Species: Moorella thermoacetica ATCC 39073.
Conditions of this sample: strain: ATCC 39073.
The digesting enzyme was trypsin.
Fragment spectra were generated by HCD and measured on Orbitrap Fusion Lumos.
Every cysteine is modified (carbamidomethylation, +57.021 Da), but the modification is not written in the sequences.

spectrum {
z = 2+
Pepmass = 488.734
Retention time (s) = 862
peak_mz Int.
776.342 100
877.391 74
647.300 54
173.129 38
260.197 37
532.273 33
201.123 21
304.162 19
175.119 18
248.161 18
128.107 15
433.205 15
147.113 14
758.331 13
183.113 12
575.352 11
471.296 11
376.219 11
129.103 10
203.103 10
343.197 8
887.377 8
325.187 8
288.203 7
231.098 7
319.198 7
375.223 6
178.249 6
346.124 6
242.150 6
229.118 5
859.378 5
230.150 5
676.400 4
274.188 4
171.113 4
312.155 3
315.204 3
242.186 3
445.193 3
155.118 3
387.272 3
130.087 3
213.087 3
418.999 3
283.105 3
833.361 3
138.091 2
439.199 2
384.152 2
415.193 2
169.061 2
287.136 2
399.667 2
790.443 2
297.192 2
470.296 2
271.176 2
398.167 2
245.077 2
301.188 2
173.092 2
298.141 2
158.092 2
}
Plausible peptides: {"VTEDVEER": 0.99}
Chemical formula: C39H65N11O18 | Share of listed intensity explained: 65% | Backbone bonds with an ion: 7 of 7
Marked peaks:
158.092 y1-NH3
173.129 a2
175.119 y1
183.113 b2-H2O
201.123 b2
203.103 int(TE-CO)
213.087 int(TE-H2O)
229.118 int(VE)
231.098 int(TE)
245.077 int(ED)
287.136 y2-NH3
304.162 y2
312.155 b3-H2O
346.124 int(TED)
415.193 y3-H2O
433.205 y3
439.199 y7(2+)
445.193 b4
532.273 y4
647.300 y5
758.331 y6-H2O
776.342 y6
859.378 y7-H2O
877.391 y7
Looks chimeric with: EGNTSTIVR, charge 2, m/z 488.76; its peaks: y2 274.188, y3 387.272, y5 575.352, y6 676.400, y7 790.443